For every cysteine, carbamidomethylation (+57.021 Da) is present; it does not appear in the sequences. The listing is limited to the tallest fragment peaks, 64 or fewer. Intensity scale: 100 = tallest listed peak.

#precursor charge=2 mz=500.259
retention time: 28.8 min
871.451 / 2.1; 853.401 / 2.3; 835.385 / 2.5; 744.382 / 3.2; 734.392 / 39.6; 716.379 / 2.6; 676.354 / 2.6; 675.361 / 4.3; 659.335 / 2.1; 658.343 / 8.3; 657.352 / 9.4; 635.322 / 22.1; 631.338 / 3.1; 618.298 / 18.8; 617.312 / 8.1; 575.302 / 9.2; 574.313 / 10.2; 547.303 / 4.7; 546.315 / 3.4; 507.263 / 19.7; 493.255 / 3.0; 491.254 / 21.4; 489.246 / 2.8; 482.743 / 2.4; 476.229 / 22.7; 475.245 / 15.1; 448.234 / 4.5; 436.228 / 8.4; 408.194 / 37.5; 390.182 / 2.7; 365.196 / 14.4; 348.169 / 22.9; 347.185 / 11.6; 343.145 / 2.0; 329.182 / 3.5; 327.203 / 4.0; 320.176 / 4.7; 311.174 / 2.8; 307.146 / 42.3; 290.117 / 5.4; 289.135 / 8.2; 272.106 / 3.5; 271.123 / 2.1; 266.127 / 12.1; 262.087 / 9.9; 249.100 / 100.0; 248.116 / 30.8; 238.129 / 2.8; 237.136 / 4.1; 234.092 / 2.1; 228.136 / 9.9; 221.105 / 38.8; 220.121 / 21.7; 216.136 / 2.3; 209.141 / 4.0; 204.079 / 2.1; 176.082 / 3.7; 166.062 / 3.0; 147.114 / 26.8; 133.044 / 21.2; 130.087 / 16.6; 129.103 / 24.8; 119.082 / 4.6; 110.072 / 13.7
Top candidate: QHVQVTCK (confidence 99%)
Modifications: only the fixed ones; Calculated monoisotopic mass: 998.4967 Da; Bond coverage: 7 of 7; Measured neutral mass: 998.503 Da; Order taken from the database: none
Interpreted peaks: {"249.10": "b2-NH3", "307.15": "y2", "734.39": "y6", "408.19": "y3", "248.12": "b2-H2O", "147.11": "y1", "129.10": "y1-H2O", "348.17": "b3-NH3", "476.23": "b4-NH3", "635.32": "y5", "491.25": "precursor-H2O++", "133.04": "C(cam) immonium", "507.26": "y4", "618.30": "y5-NH3", "130.09": "y1-NH3", "475.25": "b4-H2O", "365.20": "b3", "110.07": "H immonium", "266.13": "b2", "574.31": "b5-H2O", "228.14": "internal VQ", "262.09": "internal TC", "575.30": "b5-NH3", "436.23": "y7++", "289.14": "y2-H2O", "617.31": "y5-H2O", "290.12": "y2-NH3", "675.36": "b6-H2O", "237.14": "internal HV", "209.14": "internal HV-CO", "327.20": "internal VQV", "329.18": "internal QVT", "493.26": "b4", "311.17": "internal QVT-H2O", "238.13": "a2", "390.18": "y3-H2O", "716.38": "y6-H2O", "853.40": "b7", "871.45": "y7", "234.09": "internal TC-CO"}

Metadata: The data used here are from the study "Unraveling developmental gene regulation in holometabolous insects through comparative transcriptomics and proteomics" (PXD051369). The analysed material came from Bombyx mori. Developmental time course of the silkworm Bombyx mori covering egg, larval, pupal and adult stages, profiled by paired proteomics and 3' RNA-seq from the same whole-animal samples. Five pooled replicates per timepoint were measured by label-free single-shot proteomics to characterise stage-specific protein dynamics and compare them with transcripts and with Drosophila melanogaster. The sample: material: whole animal; time: egg, freshly laid (white); stage: egg. Proteins were digested with trypsin. Acquired on Orbitrap Exploris 480 with HCD.